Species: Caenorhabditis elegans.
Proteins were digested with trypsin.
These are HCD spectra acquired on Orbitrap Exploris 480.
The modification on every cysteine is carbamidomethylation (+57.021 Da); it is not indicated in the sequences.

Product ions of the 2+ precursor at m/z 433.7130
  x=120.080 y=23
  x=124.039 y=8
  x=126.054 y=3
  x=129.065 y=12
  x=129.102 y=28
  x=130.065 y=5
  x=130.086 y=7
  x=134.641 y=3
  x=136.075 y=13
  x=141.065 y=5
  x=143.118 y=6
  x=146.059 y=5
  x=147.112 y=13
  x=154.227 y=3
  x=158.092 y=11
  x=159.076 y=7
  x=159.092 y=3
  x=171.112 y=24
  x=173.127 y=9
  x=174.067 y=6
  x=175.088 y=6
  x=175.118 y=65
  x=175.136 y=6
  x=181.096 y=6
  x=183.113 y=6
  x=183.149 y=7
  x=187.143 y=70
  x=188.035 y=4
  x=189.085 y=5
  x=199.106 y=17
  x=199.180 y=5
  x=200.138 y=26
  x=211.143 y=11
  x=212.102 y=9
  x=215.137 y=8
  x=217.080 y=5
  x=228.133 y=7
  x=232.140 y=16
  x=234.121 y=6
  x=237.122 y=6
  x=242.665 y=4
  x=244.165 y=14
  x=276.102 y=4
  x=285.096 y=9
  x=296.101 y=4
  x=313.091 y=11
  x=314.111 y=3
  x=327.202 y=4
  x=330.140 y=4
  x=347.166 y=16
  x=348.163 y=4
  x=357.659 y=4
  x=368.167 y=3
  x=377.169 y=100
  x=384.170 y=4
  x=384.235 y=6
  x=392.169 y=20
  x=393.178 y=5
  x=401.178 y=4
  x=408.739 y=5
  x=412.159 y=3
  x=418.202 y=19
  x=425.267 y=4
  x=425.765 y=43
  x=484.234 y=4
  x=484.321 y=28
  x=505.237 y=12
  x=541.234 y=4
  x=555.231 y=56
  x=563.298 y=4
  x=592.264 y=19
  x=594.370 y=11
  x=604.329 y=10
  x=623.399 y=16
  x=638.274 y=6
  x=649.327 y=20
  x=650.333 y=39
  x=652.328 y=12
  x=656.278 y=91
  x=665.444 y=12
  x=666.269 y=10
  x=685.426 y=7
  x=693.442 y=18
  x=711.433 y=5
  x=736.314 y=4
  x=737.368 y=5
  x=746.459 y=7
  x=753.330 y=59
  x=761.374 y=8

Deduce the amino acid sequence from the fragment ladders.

The 2+ precursor ion, m/z 433.7130, has neutral mass 865.411 Da.

y series, read from the C-terminus, starting from water plus a proton (19.018):
y1 175.118: +156.100 = R
y3 392.169: +217.051 = a gap that may be C(+57.02) + G (this step gives no order)
y4 555.231: +163.062 = Y
y5 656.278: +101.047 = T
y6 753.330: +97.052 = P
From the last y ion to the whole peptide (MH+): 113.09 = L/I

So far the sequence reads LPTY[217.051]R, with masses in place of the unread parts. L stands for leucine or isoleucine, which have the same mass.

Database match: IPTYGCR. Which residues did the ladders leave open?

GC(cam) weighs 217.052, for the gap of 217.051.
Total: 865.412 Da calculated, 865.411 Da from the precursor.

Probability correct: 0.95
Identified fragments:
| m/z | ion |
|---|---|
| 136.075 | immonium Y |
| 158.092 | y1-17 |
| 175.118 | y1 |
| 183.149 | a2 |
| 211.143 | b2 |
| 368.167 | y6-18(2+) |
| 377.169 | y6(2+) |
| 392.169 | y3 |
| 555.231 | y4 |
| 638.274 | y5-18 |
| 656.278 | y5 |
| 753.330 | y6 |